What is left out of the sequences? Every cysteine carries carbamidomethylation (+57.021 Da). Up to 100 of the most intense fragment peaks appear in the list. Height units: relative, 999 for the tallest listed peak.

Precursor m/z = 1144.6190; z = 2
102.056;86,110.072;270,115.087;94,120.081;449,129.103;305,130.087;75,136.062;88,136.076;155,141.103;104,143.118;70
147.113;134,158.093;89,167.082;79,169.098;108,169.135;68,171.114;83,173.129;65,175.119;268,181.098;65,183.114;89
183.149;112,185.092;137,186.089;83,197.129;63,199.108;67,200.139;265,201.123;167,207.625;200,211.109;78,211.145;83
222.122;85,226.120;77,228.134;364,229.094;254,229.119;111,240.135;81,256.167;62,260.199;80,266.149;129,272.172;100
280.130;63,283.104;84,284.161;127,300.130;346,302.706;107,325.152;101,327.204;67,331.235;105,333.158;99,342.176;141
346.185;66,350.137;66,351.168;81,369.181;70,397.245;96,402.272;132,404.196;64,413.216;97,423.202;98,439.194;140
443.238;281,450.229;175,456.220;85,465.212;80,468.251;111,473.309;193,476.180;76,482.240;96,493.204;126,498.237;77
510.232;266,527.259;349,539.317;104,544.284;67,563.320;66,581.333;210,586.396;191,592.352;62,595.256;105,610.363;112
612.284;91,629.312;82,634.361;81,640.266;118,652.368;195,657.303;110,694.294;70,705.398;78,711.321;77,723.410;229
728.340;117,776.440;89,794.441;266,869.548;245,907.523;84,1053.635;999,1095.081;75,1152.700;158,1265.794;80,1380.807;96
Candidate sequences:
#1 NLNNAFAYDLVPSPSVLAAALK | 99%
Modifications: none
Molecular formula: C105H166N26O31
Theoretical neutral mass: 2287.2212 Da
Precursor mass error: +1.0 ppm
Bonds covered: 15 of 21
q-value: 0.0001
Protein's organism: Neurospora crassa
Precursor neutral mass: 2287.223 Da
Residues the ladder does not order: N1-L2, F6-Y8, P12-S13, P14-V16
Matched peaks:
immonium F	120.081
y1-H2O	129.103
y1-NH3	130.087
immonium Y	136.076
y1	147.113
a2	200.139
b2-NH3	211.109
b2	228.134
int. LAA	256.167
y2	260.199
int. VPS-H2O	266.149
int. VPS	284.161
int. NNA	300.130
b3-NH3	325.152
int. LAAA	327.204
y3	331.235
int. NAF	333.158
b3	342.176
int. AYD	350.137
int. LVPS	397.245
y4	402.272
int. NAFA	404.196
int. LNNA	413.216
b4-NH3	439.194
b4	456.220
y5	473.309
b5-NH3	510.232
b5	527.259
int. PSVLAA	539.317
int. PSPSVL	581.333
y6	586.396
b6-NH3	657.303
b7-NH3	728.340
y9	869.548
y11	1053.635
y12	1152.700
y13	1265.794
y14	1380.807

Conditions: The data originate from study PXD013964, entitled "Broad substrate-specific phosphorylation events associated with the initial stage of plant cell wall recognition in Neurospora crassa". In terms of species, the sample is from Neurospora crassa. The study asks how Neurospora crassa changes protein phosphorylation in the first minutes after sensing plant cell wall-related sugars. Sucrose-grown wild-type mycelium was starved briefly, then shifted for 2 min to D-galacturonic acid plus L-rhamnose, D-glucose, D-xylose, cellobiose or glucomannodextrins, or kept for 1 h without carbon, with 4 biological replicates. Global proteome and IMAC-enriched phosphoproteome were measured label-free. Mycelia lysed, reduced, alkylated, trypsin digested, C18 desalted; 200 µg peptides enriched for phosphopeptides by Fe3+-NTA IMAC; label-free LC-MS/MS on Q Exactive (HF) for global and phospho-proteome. Digestion: trypsin.